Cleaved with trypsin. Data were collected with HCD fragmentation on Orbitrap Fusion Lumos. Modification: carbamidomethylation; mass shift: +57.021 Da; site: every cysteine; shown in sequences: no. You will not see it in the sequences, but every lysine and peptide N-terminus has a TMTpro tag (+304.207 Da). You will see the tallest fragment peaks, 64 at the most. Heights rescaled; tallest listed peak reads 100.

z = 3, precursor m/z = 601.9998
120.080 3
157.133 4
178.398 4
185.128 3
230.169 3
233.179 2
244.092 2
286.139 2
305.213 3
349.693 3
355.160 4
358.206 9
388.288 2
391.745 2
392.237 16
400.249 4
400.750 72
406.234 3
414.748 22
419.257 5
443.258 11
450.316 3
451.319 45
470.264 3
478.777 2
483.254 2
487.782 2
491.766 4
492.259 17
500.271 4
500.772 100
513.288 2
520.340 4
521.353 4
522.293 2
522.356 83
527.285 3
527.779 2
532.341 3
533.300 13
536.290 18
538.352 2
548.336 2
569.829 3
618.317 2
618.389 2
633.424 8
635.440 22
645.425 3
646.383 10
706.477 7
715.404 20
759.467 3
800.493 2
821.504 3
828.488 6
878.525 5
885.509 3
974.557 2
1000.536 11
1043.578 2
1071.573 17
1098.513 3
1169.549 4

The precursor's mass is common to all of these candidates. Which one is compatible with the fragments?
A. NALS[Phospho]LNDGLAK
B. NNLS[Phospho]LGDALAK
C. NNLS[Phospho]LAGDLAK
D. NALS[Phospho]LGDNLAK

B, NNLS[Phospho]LGDALAK.

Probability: 99%
Annotated peaks: y2 at 522.356, y1 at 451.319, y3 at 635.440, b4-H3PO4 at 715.404, b8-H3PO4 at 1071.573, b2 at 533.300, b7-H3PO4 at 1000.536, b3 at 646.383, y4 at 706.477, b5-H3PO4 at 828.488, y6 at 878.525, b1 at 419.257, internal-AL-CO at 157.133, b8 at 1169.549, intact tag at 305.213, b7 at 1098.513, y5 at 821.504, b6-H3PO4 at 885.509, internal-AL at 185.128, internal-LGD at 286.139, a3 at 618.389, internal-GDA at 244.092